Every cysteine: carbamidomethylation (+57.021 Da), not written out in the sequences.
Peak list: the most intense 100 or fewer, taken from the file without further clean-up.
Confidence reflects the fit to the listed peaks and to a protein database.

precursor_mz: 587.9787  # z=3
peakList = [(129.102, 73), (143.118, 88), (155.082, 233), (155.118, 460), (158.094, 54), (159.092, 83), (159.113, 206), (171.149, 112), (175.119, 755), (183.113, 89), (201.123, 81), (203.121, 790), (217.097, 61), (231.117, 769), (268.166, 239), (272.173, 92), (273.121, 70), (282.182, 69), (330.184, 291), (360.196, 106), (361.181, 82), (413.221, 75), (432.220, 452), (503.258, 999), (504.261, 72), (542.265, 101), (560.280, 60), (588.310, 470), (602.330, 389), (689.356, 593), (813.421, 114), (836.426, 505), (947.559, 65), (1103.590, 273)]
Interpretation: VMVVTEPGLFSVAAADR, probability 0.99
PTMs: none; Formula: C78H128N20O24S; Calculated mass: 1760.9131 Da; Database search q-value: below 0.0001; Residues the ladder does not order: V1-M2, V4-E6, P7-G8, A15-D16
Peak assignments:
  155.082 int PG
  158.094 y1-NH3
  175.119 y1
  183.113 int VT-H2O
  201.123 int VT
  203.121 a2
  231.117 b2
  268.166 int PGL
  273.121 y2-NH3
  330.184 b3
  361.181 y3
  432.220 y4
  503.258 y5
  504.261 y5 isotope
  602.330 y6
  689.356 y7
  813.421 b8
  836.426 y8
  1103.590 y11

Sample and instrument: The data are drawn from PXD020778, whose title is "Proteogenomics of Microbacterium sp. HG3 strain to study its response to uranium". Source organism: Microbacterium sp. Recorded for this sample: strain: HG3. The digest was prepared with trypsin. MS used: Q Exactive HF.